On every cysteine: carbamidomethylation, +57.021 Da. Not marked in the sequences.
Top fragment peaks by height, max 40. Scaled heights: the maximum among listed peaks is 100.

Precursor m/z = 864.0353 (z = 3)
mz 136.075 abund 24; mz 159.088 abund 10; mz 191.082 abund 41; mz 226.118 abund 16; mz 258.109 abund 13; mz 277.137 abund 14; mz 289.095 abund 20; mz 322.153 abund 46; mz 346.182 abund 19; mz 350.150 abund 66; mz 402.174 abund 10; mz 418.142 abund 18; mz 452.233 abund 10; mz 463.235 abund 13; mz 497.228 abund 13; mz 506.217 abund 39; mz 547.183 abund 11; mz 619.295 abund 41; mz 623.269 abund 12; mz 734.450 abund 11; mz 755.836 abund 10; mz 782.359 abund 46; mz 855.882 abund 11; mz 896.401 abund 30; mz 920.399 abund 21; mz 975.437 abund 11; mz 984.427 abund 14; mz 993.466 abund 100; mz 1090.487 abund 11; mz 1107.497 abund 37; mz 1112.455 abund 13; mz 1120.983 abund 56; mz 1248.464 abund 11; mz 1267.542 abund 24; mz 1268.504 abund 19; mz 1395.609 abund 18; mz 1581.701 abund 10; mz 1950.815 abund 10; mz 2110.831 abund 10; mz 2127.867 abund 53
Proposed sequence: YWLCQEEADKCNPNYLCGNR
Confidence: 99%
Modified residues: only the fixed ones
Molecular formula: C109H160N32O36S3
Matched intensity: 84%
Precursor neutral mass: 2589.084 Da
Order not shown by the fragments: Y1-W2, G18-R20
Ion assignments:
| m/z | ion |
|---|---|
| 346.182 | y3 |
| 506.217 | y4 |
| 619.295 | y5 |
| 782.359 | y6 |
| 896.401 | y7 |
| 993.466 | y8 |
| 497.228 | y8++ |
| 1107.497 | y9 |
| 1267.542 | y10 |
| 1395.609 | y11 |
| 755.836 | y12++ |
| 1581.701 | y13 |
| 855.882 | y14++ |
| 920.399 | y15++ |
| 984.427 | y16++ |
| 2127.867 | y17 |
| 1120.983 | y18++ |
| 350.150 | b2 |
| 463.235 | b3 |
| 623.269 | b4 |
| 1090.487 | y9-NH3 |
| 1950.815 | y16-NH3 |
| 2110.831 | y17-NH3 |
| 1112.455 | y18-NH3++ |
| 322.153 | a2 |
| 258.109 | internal QE |
| 289.095 | internal CQ |
| 418.142 | internal CQE |
| 547.183 | internal CQEE |
| 136.075 | immonium Y |

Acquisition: The biological material was derived from Sus scrofa domesticus. The study compares the proteome of fresh and frozen-thawed boar spermatozoa taken from the cauda epididymis and from the ejaculate of the same boars, which differ in how well they survive freezing. Four sperm sources (fresh and frozen-thawed, epididymal and ejaculated) were quantified by SWATH with three technical replicates each. Recorded for this sample: material: spermatozoa. Digestion protease: trypsin. Source instrument: TripleTOF 5600.